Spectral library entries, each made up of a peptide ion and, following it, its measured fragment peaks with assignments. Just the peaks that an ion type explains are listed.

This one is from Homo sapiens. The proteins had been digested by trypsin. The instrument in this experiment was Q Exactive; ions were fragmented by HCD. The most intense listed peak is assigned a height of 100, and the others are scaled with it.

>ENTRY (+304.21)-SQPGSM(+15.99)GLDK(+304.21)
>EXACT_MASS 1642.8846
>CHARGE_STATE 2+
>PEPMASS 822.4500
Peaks
242.1139  5 (internal PGS)
305.2141  45 (whole tag)
364.2516  20 (a1)
392.2463  79 (b1)
451.3200  91 (y1)
492.3101  38 (a2)
502.2945  29 (b2-H2O)
520.3051  100 (b2)
566.3468  33 (y2)
674.3788  12 (b4)
679.4305  9 (y3)
733.4166  16 (a5)
736.4525  36 (y4)
761.4113  20 (b5)
790.4504  67 (precursor-CH4SO^2)
819.4897  18 (y5-CH4SO)
844.4495  9 (b6-CH4SO)
901.4664  12 (b7-CH4SO)
906.5189  7 (y6-CH4SO)
963.5433  11 (y7-CH4SO)
1014.5546  6 (b8-CH4SO)
1060.5961  75 (y8-CH4SO)
1124.5936  19 (y8)
1129.5817  19 (b9-CH4SO)
$$$$
Match probability: 0.99

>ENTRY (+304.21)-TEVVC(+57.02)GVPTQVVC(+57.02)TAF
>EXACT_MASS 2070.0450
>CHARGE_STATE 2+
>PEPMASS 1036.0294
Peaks
101.0711  15 (imm. Q)
120.0807  6 (imm. F)
145.0968  5 (internal TA-CO)
166.0860  5 (y1)
171.1125  7 (internal PT-CO)
173.0917  8 (internal TA)
181.0967  11 (internal PT-H2O)
199.1073  11 (internal PT)
199.1437  4 (internal VV)
200.1389  6 (internal QV-CO)
218.0589  3 (internal C(+57.02)G)
228.1338  7 (internal QV)
230.1130  4 (internal TQ)
234.0901  8 (internal C(+57.02)T-CO)
244.0745  10 (internal C(+57.02)T-H2O)
260.1058  7 (internal VC(+57.02))
262.0850  10 (internal C(+57.02)T)
305.2134  5 (whole tag)
309.1547  39 (internal PTQ-H2O)
315.1112  12 (internal C(+57.02)TA-H2O)
317.1269  4 (internal VC(+57.02)G)
327.1653  64 (internal PTQ)
327.2015  4 (internal QVV)
333.1218  7 (internal C(+57.02)TA)
406.2613  13 (b1)
426.2338  45 (internal VPTQ)
525.3041  12 (internal PTQVV)
535.3036  39 (b2)
606.3771  12 (a3)
634.3717  58 (b3)
705.4454  5 (a4)
733.4400  50 (b4)
865.4756  6 (a5)
893.4703  22 (b5)
950.4916  77 (b6)
1021.5651  31 (a7)
1049.5597  100 (b7)
$$$$
Match probability: 0.99

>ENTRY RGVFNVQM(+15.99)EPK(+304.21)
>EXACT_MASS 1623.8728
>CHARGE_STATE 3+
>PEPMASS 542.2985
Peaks
101.0713  18 (imm. Q)
102.0553  11 (imm. E)
120.0810  16 (imm. F)
197.1033  4 (b2-NH3)
228.1342  4 (internal VQ)
249.0901  6 (internal M(+15.99)E-CO)
259.0746  16 (internal M(+15.99)E-H2O)
262.1184  4 (internal FN)
274.6898  23 (y2^2)
277.0850  7 (internal M(+15.99)E)
285.2032  9 (a3)
287.6580  4 (b5^2)
305.2141  16 (whole tag)
313.1981  15 (b3)
337.1925  5 (b6^2)
432.2716  10 (a4)
451.3198  61 (y1)
460.2665  19 (b4)
546.3148  14 (a5)
548.3726  100 (y2)
557.2834  11 (b5-NH3)
574.3095  95 (b5)
645.3831  61 (a6)
659.4044  12 (y3-H2O)
673.3780  29 (b6)
677.4163  5 (y3)
760.4528  4 (y4-CH4SO)
773.4421  20 (a7)
784.4082  4 (b7-NH3)
801.4365  29 (b7)
1013.5132  4 (b9-CH4SO)
$$$$
Match probability: 0.99

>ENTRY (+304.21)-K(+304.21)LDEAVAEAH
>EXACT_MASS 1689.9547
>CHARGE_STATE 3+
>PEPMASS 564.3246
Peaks
102.0553  5 (imm. E)
110.0715  74 (imm. H)
143.1180  1 (internal AV-CO)
156.0767  100 (y1)
171.1126  2 (internal AV)
173.0921  1 (internal EA-CO)
201.0868  3 (internal EA)
209.1030  9 (y2-H2O)
227.1136  24 (y2)
245.0763  1 (internal DE)
305.2138  4 (whole tag)
316.1134  1 (internal DEA)
338.1458  4 (y3-H2O)
356.1559  3 (y3)
369.2618  3 (b1^2)
425.8031  2 (b2^2)
427.1933  4 (y4)
483.3175  12 (b3^2)
547.8381  19 (b4^2)
583.3568  33 (b5^2)
632.8909  17 (b6^2)
668.4092  9 (b7^2)
732.9308  3 (b8^2)
$$$$
Match probability: 0.99